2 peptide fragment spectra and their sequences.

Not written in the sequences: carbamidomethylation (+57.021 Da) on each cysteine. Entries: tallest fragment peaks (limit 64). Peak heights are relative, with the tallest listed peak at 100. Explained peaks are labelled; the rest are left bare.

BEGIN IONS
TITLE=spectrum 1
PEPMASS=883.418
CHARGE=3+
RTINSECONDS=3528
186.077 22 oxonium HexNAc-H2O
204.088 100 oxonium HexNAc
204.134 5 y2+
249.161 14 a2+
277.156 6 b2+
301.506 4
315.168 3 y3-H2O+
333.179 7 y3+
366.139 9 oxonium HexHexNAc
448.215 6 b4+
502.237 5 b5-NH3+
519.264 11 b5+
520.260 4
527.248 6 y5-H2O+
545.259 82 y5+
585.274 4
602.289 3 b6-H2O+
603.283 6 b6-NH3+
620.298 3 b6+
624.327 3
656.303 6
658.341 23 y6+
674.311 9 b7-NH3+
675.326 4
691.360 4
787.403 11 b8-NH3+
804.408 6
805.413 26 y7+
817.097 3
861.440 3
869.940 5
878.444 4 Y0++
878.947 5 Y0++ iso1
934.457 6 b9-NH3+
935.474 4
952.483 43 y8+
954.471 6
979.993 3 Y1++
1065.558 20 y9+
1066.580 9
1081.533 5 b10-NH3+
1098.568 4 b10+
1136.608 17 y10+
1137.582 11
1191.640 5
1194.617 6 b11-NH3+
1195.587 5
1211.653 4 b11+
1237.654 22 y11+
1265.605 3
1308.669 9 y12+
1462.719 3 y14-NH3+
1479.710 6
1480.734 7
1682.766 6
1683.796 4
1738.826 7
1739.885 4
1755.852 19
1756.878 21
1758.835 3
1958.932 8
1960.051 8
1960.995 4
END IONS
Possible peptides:
  YLGNATAIFFLPDEGK carrying about 892 Da of N-glycan of unsettled composition [0.90]

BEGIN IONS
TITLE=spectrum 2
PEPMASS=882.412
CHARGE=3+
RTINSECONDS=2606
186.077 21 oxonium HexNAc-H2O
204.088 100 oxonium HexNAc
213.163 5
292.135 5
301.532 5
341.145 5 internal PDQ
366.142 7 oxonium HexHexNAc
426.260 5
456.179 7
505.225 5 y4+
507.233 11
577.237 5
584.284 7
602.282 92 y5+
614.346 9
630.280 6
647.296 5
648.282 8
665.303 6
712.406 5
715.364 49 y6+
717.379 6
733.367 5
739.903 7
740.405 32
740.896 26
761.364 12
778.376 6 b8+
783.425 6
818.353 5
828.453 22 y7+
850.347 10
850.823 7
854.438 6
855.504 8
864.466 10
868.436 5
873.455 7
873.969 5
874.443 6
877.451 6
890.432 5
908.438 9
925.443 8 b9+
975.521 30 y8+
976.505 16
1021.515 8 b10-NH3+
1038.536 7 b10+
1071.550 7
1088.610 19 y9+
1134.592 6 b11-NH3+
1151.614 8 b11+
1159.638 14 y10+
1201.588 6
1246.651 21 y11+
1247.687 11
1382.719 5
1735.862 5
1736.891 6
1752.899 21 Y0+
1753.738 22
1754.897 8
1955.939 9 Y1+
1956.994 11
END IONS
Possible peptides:
  YTGNASALFILPDQDK, glycosylated (about 892 Da of glycan, composition uncertain) [0.90]

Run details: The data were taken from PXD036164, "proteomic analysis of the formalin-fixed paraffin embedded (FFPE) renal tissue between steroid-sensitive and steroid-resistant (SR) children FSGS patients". This one is from Homo sapiens. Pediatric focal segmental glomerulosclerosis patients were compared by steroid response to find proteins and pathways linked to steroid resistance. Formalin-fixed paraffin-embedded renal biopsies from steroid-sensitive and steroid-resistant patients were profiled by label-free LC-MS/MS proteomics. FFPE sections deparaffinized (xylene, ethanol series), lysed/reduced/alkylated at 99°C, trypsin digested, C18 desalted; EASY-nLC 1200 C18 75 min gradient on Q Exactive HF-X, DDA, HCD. Conditions of this sample: material: kidney biopsy, formalin-fixed paraffin-embedded; clinical group: focal segmental glomerulosclerosis (children). The enzyme used for digestion was trypsin. Tandem mass spectra were obtained by HCD.